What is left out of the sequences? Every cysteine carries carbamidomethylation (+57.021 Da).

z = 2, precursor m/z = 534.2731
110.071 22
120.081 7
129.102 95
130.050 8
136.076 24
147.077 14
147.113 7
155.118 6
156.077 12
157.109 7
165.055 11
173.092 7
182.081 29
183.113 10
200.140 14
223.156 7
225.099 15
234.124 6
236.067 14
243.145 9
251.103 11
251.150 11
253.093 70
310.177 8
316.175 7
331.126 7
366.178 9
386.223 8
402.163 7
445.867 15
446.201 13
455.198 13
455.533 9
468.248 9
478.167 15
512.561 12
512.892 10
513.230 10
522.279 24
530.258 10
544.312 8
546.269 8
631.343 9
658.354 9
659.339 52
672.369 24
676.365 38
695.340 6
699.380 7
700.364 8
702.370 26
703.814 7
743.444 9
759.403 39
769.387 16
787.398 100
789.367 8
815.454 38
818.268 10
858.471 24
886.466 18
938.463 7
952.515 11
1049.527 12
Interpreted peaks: y1 +Y = 182.081, y4 +HQV = 546.269, y5 +R = 702.370, y6 +I = 815.454, y7 +H = 952.515, b2 +DH = 253.093, b3 +I = 366.178, b4 +R = 522.279, b5 +H = 659.339, b6 +Q = 787.398, b7 +V = 886.466, y7-NH3++ = 468.248, b6-H2O = 769.387, a2 = 225.099, a5 = 631.343, a6 = 759.403, a7 = 858.471, internal HI-CO = 223.156, internal HI = 251.150, internal HIRH = 544.312, H immonium = 110.071, Y immonium = 136.076
Peptide call: DHIRHQVY (prob. 0.99)
Calculated mass: 1066.5308 Da; Error: +0.8 ppm; Explained intensity: 52%; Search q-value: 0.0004; From protein: Mitochondrial Ribosomal Protein, Large (mrpl-39, Q4W5T0); Taxon: Caenorhabditis elegans; Precursor neutral mass: 1066.532 Da; Order taken from the database: none

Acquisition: The sample originates from Caenorhabditis elegans. Recorded for this sample: strain: syp-4::ha(ie29); gfp::cosa-1(meIs8); genotype: HA-tagged SYP-4, GFP-tagged COSA-1; material: meiotic nuclei from germline; time: young adult (48 hours after L1); medium: peptone-enriched nematode growth medium with E. coli OP50; treatment: bait: anti-HA antibody (SYP-4::HA); extract: anti-HA immunoprecipitation, in-gel digestion. The digesting enzyme was chymotrypsin.